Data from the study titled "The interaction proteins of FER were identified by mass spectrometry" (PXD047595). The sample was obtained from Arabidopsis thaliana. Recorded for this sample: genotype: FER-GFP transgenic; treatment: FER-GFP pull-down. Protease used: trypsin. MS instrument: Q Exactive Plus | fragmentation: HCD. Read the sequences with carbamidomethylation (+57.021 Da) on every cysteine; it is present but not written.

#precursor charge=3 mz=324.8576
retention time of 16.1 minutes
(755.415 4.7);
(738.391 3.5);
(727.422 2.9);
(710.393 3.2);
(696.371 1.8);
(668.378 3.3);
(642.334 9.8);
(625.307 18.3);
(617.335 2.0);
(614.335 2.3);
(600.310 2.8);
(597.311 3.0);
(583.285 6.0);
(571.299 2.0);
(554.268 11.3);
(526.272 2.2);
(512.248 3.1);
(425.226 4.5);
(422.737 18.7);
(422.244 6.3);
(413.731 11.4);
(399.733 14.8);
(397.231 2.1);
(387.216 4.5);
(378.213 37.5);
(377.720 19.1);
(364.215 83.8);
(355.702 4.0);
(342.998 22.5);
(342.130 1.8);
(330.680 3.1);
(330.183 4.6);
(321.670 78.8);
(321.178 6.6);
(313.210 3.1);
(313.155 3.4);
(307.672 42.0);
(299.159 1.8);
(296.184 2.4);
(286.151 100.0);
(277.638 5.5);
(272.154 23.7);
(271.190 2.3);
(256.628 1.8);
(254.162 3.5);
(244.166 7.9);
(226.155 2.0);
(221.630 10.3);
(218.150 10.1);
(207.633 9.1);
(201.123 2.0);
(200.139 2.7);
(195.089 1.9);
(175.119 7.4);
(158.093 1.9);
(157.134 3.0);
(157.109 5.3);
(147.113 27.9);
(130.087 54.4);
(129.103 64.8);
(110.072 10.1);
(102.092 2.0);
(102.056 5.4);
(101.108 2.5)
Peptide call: RREEAIAK, 99%
Formula: C40H73N15O13 | Calculated monoisotopic mass: 971.5512 Da | Explained intensity: 59% | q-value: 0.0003 | Precursor neutral mass: 971.551 Da
Peak assignments:
286.151	b4++
321.670	b5++
129.103	y1-H2O
130.087	y1-NH3
378.213	b6++
147.113	y1
625.307	b5-NH3
413.731	b7++
554.268	b4-NH3
221.630	b3++
218.150	y2
642.334	b5
277.638	b4-NH3++
102.056	imm(E)
157.109	b2++
755.415	b6
425.226	b3-NH3
738.391	b6-NH3
313.155	b5-NH3++
330.680	y6++
313.210	b2
727.422	a6
200.139	y2-H2O
101.108	imm(K)
296.184	b2-NH3
614.335	a5
201.123	y2-NH3
571.299	b4